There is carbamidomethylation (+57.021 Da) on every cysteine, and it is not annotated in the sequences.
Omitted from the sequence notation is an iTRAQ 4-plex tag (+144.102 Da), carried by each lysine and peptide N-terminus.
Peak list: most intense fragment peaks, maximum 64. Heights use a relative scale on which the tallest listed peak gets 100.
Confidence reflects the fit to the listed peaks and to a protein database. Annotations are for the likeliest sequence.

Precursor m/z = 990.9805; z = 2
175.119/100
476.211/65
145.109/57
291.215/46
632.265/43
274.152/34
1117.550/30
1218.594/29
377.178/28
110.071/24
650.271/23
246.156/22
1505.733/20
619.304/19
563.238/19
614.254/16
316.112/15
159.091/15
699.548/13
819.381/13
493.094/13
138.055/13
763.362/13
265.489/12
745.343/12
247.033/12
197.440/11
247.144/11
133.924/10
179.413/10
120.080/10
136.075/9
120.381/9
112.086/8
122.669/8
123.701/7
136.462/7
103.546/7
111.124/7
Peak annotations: 175.119 = y(1), 377.178 = y(3), 619.304 = y(5), 819.381 = y(7), 1117.550 = y(10), 1218.594 = y(11), 1505.733 = y(14), 274.152 = b(1), 476.211 = b(3), 563.238 = b(4), 650.271 = b(5), 763.362 = b(6), 632.265 = b(5)-H2O, 745.343 = b(6)-H2O, 246.156 = a(1), 112.086 = imm(R-NH3), 145.109 = whole tag
Matches:
1. ESN(+0.98)SSLTGQLAELESDR (prob. 98%)
Modifications: deamidation on N3
Error: +3.0 ppm
Bond coverage: 10 of 16
Protein: Coiled-coil domain-containing protein 136 (Ccdc136, Q3TVA9)
Residues: 242-258
Neutral mass: 1979.946 Da

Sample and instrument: In terms of species, the sample is from Mus musculus. Sample details: material: sperm; itraq mix: Cmtm4 knockout and wild type. The proteins were cleaved with trypsin. Instrument for these spectra: Q Exactive.